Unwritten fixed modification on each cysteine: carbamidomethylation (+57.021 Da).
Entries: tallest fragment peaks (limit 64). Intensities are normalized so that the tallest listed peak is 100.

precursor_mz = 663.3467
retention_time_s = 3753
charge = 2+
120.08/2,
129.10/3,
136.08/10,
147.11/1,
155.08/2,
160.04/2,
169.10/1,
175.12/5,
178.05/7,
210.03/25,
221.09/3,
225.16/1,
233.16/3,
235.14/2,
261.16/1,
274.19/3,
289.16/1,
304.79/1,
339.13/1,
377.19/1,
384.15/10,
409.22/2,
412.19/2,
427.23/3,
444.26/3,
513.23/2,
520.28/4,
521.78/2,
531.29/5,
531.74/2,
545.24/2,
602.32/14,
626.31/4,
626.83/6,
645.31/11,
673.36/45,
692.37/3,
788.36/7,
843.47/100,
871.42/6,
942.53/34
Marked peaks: y1 (175.12), y4 (444.26), y5 (531.29), y6 (602.32), y7 (673.36), y9 (843.47), y10 (942.53), b2 (221.09), b3 (384.15), y4-NH3 (427.23), int. PA (169.10), immonium Y (136.08)
Call: YGYVGIAASPATR
Est. probability: 99%
Not ruled out: none close
Calculated monoisotopic mass: 1324.6776 Da; Cleavages seen: 8 of 12; From protein: DEX1 C-terminal domain-containing protein (CHLRE_04g214097v5, A0A2K3DT90); Species: Chlamydomonas reinhardtii; Neutral mass: 1324.679 Da

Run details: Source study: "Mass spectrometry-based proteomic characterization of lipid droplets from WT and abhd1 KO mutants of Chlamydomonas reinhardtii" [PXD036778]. In terms of species, the sample is from Chlamydomonas reinhardtii. Experimental condition: material: isolated lipid droplets; treatment: nitrogen starvation; genotype: abhd1-1 knockout. Digestion of the proteins employed trypsin. Data were collected on Q Exactive HF.